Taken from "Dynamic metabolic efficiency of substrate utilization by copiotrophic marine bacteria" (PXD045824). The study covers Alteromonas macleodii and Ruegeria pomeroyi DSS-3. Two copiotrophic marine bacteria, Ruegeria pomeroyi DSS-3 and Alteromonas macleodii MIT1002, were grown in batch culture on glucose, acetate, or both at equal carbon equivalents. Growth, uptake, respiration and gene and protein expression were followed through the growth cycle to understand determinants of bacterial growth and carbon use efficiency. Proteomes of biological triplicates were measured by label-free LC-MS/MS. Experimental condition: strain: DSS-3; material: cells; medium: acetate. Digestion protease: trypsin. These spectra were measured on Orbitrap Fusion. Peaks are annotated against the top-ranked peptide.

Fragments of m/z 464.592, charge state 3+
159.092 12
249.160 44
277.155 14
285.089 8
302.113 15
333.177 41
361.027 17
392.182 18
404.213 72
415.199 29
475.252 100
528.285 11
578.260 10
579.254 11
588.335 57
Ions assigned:
ion	m/z
y3	333.18
y4	404.21
y5	475.25
y6	588.34
b2	277.16
b4	578.26
a2	249.16
internal WD	302.11
internal LWD	415.20
internal LWDL	528.29
imm W	159.09
Rank 1: YLWDLLLAAGEK, near certain, 99%
Modified residues: none | Molecular formula: C67H102N14O18 | Calculated mass: 1390.7497 Da | Bonds covered: 6 of 11 | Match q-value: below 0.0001 | Protein match: Aminomethyl transferase family protein (SPO0635, Q5LVR5) | Residues: 672-683 | Protein's organism: Ruegeria pomeroyi